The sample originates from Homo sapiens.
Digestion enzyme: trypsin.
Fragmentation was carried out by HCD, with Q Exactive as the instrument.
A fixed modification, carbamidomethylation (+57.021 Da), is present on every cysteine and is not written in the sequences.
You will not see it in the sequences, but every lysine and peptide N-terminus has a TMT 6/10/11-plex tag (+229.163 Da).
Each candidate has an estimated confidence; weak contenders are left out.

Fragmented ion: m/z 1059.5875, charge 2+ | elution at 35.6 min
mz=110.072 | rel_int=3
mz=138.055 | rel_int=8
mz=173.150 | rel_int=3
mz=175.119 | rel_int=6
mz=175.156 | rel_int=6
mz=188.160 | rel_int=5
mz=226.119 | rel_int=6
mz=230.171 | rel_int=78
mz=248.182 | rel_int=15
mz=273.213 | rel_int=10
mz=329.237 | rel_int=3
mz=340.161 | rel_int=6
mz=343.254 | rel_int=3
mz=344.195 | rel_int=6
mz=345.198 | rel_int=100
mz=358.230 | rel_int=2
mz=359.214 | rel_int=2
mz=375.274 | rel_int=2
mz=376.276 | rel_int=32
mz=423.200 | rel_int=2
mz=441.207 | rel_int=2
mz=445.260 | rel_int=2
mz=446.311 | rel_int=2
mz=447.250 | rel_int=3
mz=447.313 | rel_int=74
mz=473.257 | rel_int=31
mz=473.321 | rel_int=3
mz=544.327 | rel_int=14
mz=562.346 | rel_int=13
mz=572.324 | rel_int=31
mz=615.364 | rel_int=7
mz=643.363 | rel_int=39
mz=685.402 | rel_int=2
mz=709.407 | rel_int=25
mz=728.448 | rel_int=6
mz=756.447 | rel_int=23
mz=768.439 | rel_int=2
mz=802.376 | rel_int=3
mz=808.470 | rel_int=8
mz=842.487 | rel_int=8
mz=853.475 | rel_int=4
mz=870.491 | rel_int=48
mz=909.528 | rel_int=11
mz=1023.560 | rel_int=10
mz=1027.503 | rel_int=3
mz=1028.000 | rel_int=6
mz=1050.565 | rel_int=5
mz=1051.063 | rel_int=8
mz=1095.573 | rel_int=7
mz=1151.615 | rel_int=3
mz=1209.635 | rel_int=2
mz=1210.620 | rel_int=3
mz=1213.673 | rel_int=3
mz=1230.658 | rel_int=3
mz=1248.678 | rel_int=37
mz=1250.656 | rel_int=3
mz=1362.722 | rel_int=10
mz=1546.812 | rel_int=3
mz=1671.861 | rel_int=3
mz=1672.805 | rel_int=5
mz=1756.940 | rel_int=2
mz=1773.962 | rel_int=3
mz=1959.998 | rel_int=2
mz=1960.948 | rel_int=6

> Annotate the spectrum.
345.198 b1, 230.171 cleaved tag, 447.313 y2, 870.491 b6, 643.363 b4, 1248.678 y9, 376.276 y1, 473.257 b2, 572.324 b3, 709.407 y4, 756.447 b5, 544.327 a3, 562.346 y3, 909.528 y6, 1023.560 y7, 1362.722 y10, 808.470 y5, 1051.063 p-NH3^2, 615.364 a4, 226.119 int(PQ), 728.448 a5, 340.161 int(NPQ), 1050.565 p-H2O^2, 1151.615 y8, 1230.658 y9-H2O, 1671.861 b13, 1773.962 y14, 1209.635 b9, 441.207 int(PQNT), 1756.940 y14-NH3, 445.260 a2

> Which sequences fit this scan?
- N(deam)QVALNPQNTVFDAK (prob. 99%)

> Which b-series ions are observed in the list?
b1, b2, b3, b4, b5, b6, b9 and b13.

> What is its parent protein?
Heat shock 70 kDa protein 1A (HSPA1A, P0DMV8), residues 57 to 71.

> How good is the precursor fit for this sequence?
Compared with the calculated m/z (1059.5834), the error amounts to +3.9 ppm.